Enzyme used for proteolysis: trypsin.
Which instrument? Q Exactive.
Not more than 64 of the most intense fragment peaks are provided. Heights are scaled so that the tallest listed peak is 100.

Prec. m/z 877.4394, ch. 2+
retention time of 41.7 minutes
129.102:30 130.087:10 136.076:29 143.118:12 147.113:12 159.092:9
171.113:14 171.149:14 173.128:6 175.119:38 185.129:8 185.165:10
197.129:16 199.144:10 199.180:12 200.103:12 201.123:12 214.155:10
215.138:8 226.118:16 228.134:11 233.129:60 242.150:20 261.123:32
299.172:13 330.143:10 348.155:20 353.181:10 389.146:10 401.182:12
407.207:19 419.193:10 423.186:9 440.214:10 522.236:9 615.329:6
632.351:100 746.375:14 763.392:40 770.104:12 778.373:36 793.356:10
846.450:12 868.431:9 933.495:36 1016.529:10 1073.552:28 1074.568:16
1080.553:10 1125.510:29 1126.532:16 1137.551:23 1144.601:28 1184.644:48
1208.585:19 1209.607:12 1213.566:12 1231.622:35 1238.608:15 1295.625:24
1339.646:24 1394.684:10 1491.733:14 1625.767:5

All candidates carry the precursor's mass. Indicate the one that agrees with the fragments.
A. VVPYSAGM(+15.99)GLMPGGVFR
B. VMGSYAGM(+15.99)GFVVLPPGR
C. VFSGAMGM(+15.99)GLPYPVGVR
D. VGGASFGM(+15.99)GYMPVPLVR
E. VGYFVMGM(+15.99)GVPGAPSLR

A, i.e. VVPYSAGM(+15.99)GLMPGGVFR. In terms of matched b and y ions, the counts are 9 for A, 1 for B, 1 for C, 1 for D and 1 for E.

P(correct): 99%
Fragment matches:
- y6, 632.351
- y7, 763.392
- y1, 175.119
- y9, 933.495
- y15(2+), 778.373
- y13-CH4SO, 1231.622
- imm(Y), 136.076
- y11-CH4SO, 1073.552
- y13, 1295.625
- y11, 1137.551
- internal PYS, 348.155
- y12, 1208.585
- y15-CH4SO, 1491.733
- a2, 171.149
- y15-CH4SO(2+), 746.375
- internal PYS-H2O, 330.143
- internal PYSA, 419.193
- y14-CH4SO, 1394.684
- b2, 199.144
- y10-CH4SO, 1016.529
- parent-H2O(2+), 868.431
- y6-NH3, 615.329